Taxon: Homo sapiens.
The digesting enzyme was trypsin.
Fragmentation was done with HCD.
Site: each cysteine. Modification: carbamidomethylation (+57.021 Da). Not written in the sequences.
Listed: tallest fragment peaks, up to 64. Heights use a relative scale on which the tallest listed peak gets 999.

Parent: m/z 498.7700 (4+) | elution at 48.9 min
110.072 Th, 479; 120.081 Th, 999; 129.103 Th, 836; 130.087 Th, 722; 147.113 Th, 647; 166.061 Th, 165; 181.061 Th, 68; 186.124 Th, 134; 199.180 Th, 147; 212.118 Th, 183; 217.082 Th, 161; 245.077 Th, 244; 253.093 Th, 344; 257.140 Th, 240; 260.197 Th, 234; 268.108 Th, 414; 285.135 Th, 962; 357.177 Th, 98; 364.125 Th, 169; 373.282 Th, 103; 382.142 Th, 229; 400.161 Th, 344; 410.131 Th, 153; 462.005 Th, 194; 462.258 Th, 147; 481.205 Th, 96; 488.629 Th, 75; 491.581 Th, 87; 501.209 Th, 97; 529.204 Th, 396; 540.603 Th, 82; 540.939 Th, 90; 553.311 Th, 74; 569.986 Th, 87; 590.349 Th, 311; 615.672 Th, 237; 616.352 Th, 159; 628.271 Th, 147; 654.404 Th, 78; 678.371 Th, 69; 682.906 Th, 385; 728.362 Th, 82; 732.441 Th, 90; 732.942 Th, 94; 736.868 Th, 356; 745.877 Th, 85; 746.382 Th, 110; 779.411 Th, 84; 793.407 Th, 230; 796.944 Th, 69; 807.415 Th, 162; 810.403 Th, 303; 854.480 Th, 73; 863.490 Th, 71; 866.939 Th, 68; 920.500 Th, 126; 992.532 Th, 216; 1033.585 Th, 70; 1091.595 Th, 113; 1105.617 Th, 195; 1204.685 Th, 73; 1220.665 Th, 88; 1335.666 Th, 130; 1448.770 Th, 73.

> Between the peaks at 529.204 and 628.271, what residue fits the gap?
The match is valine (V): gap 99.067, residue mass 99.068.

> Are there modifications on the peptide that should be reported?
Negative.

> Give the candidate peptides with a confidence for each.
1. FHDEVGKFRFLNELIK | 0.99

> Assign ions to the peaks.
[(110.07, "Imm-H"), (120.08, "Imm-F"), (129.10, "y1-H2O"), (130.09, "y1-NH3"), (147.11, "y1"), (186.12, "internal GK"), (217.08, "internal DE-CO"), (245.08, "internal DE"), (253.09, "internal HD"), (257.14, "a2"), (260.20, "y2"), (285.14, "b2"), (357.18, "internal LNE"), (373.28, "y3"), (400.16, "b3"), (462.01, "y15⁴⁺"), (462.26, "y15⁴⁺+i"), (481.21, "internal HDEV"), (488.63, "y12³⁺"), (501.21, "a4"), (529.20, "b4"), (540.60, "b13³⁺"), (540.94, "b13³⁺+i"), (569.99, "y14³⁺"), (590.35, "y9²⁺"), (615.67, "y15³⁺"), (628.27, "b5"), (682.91, "y11²⁺"), (732.44, "y12²⁺"), (732.94, "y12²⁺+i"), (736.87, "b12-H2O²⁺"), (745.88, "b12²⁺"), (746.38, "b12²⁺+i"), (810.40, "b13²⁺"), (854.48, "y14²⁺"), (866.94, "b14²⁺")]